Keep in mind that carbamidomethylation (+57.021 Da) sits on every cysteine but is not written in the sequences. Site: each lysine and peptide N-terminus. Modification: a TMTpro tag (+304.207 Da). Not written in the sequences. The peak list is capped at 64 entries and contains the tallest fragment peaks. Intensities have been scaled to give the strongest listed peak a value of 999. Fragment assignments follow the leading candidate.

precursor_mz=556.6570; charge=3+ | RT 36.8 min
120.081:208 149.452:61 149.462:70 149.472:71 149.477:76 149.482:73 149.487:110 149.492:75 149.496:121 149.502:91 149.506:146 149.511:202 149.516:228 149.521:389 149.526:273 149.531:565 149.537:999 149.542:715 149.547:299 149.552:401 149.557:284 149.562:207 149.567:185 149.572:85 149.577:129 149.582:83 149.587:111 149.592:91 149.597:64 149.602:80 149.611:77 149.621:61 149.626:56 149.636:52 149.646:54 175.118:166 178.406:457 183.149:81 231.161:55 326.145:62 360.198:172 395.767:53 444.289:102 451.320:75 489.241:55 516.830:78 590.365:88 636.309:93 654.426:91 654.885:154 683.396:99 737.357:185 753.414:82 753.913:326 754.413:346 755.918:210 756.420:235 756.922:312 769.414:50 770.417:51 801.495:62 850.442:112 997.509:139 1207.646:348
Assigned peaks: 175.118 -> y1 | 360.198 -> y3 | 489.241 -> y4 | 636.309 -> y5 | 737.357 -> y6 | 850.442 -> y7 | 997.509 -> y8 | 1207.646 -> y10 | 231.161 -> b1++ | 516.830 -> b6++ | 590.365 -> b7++ | 654.885 -> b8++ | 683.396 -> b9++ | 654.426 -> b3-NH3 | 801.495 -> b4-NH3 | 120.081 -> imm(F)
ID: RPIFITFEGQR, probability 0.99
Formula: C71[13C]7H123N19[15N]2O19
Share of listed intensity explained: 19%
Backbone bonds with an ion: 9 of 10
From protein: Single Ig IL-1-related receptor (SIGIRR, Q6IA17)
Position in protein: 255-265
Taxon: Homo sapiens
Observed mass: 1666.949 Da
Order not fixed by the main ion series: P2-I3

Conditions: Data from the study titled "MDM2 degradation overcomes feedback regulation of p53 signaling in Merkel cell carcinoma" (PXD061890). Species of origin: Homo sapiens. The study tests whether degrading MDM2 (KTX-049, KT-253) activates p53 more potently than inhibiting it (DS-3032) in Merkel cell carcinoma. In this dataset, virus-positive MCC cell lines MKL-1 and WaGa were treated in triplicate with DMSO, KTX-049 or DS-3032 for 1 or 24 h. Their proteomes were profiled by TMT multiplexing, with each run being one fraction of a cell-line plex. The digestion used trypsin. Setup: Orbitrap Fusion Lumos, HCD.